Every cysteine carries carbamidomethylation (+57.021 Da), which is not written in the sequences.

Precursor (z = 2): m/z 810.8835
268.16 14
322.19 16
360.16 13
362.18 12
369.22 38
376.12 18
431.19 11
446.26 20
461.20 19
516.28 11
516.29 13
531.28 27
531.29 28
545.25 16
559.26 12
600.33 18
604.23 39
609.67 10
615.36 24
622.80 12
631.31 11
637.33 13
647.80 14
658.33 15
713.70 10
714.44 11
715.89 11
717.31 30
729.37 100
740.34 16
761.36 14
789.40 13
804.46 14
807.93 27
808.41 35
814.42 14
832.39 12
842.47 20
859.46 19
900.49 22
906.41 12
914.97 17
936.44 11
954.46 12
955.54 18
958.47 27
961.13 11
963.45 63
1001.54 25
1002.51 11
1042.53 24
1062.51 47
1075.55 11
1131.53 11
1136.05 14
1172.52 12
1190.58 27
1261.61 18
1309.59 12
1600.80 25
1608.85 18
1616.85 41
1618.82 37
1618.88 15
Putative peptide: DMIAQVCDEILEGK
Confidence in the match: 90%
Alternative assignments: nothing close
Precursor error: -0.6 ppm
Source protein: Fumarate hydratase class II (fumC, A0A3M7LEN2)
Precursor neutral mass: 1619.752 Da
Labelled peaks:
| m/z | ion |
|---|---|
| 963.45 | y(8) |
| 1062.51 | y(9) |
| 1190.58 | y(10) |
| 446.26 | y(4) |
| 1261.61 | y(11) |
| 658.33 | b(6) |
| 360.16 | b(3) |
| 559.26 | b(5) |
| 622.80 | y(11)-NH3(2+) |
| 631.31 | y(11)(2+) |
| 431.19 | b(4) |

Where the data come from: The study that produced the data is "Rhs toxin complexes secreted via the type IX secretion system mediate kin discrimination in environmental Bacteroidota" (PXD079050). Species: Chryseobacterium nematophagum. Conditions of this sample: material: culture supernatant (secreted proteins); time: overnight culture; extract: TCA precipitation. The protease here was trypsin. Spectrometer: timsTOF HT.